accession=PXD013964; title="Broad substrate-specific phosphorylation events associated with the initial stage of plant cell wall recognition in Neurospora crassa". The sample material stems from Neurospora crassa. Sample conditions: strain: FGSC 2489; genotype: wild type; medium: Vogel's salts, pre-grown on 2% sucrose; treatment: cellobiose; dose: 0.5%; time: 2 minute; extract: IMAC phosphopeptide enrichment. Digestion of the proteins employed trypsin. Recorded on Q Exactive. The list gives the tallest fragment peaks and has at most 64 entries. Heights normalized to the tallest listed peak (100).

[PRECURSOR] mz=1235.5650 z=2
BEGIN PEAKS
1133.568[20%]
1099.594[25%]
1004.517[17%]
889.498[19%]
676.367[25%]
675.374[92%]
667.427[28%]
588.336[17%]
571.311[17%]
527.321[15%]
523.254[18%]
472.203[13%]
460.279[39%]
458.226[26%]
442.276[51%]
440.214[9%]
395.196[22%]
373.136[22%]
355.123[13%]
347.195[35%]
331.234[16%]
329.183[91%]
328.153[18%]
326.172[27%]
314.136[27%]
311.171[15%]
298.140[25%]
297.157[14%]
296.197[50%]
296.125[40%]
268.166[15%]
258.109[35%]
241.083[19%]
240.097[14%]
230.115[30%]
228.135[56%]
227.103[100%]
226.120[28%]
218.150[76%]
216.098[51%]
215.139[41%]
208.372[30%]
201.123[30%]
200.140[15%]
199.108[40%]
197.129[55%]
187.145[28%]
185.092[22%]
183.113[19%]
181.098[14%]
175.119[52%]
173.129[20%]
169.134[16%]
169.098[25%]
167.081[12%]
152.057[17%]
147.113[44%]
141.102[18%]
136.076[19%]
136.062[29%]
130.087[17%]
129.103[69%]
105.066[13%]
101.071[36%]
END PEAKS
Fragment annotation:
m/z 147.11: y1
m/z 218.15: y2
m/z 347.20: y3
m/z 460.28: y4
m/z 588.34: y5
m/z 675.37: y6
m/z 889.50: y8
m/z 1004.52: y9
m/z 1133.57: y10
m/z 215.14: b2
m/z 571.31: b5
m/z 129.10: y1-H2O
m/z 130.09: y1-NH3
m/z 200.14: y2-H2O
m/z 201.12: y2-NH3
m/z 329.18: y3-H2O
m/z 197.13: b2-H2O
m/z 296.20: b3-H2O
m/z 187.15: a2
m/z 355.12: internal QED-H2O
m/z 373.14: internal QED
m/z 458.23: internal TVQE
m/z 472.20: internal VQED
m/z 101.07: imm(Q)
Best match: ITVQEDNLS[+79.9663]EQEDTISQLEAK
Reliability: very strong, 98%
Chemical formula: C99H165N26O45P
Error: -0.2 ppm
Share of listed intensity explained: 45%
Bond coverage: 11 of 20
Source protein: Uncharacterized protein (NCU07192, Q1K5V2)
Location: 350-370
Taxon: Neurospora crassa
Observed mass: 2469.115 Da